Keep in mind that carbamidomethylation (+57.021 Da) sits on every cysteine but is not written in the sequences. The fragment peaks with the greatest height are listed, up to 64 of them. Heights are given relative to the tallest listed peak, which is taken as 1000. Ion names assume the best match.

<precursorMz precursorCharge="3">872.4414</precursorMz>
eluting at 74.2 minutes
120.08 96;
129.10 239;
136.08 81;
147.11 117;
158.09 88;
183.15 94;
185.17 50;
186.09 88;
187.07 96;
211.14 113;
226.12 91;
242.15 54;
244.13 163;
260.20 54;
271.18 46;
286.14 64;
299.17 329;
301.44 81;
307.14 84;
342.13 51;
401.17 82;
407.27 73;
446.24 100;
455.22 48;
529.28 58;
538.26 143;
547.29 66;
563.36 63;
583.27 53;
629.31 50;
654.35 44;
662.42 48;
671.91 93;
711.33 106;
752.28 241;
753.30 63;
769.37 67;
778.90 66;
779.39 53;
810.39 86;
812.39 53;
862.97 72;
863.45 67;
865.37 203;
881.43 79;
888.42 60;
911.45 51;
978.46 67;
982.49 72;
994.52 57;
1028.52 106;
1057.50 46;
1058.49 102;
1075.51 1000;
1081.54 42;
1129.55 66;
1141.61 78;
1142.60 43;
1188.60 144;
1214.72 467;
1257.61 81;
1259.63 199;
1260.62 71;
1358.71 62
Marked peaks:
y1: 147.11
y2: 307.14
y6: 752.28
y7: 865.37
y8: 978.46
y9: 1075.51
y9²⁺: 538.26
y10: 1188.60
y11: 1259.63
y12: 1358.71
b2: 186.09
b3: 299.17
b4: 446.24
b5: 547.29
b10: 1129.55
b11: 1257.61
y1-H2O: 129.10
y9-H2O: 1057.50
y9-NH3: 1058.49
b5-H2O: 529.28
a2: 158.09
a3: 271.18
int LP-CO: 183.15
int LP: 211.14
int LQ: 242.15
int PDE: 342.13
int PDELQ: 583.27
int PLLSNE: 654.35
int PDELQQ: 711.33
imm F: 120.08
Candidate sequences:
* NALFTPDELQQVALPLLSNEDCK: 99%
Mods: only the fixed ones
Monoisotopic mass: 2614.2949 Da
Mass error: +2.9 ppm
Bonds covered: 14 of 22
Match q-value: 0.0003
Organism: Danio rerio
Measured neutral mass: 2614.302 Da
Specificity: one end was not made by the enzyme

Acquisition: Organism of origin: Danio rerio. Recorded for this sample: material: gastrointestinal tract. Digestion protease: trypsin. Fragmentation was carried out by HCD, with Q Exactive HF as the instrument.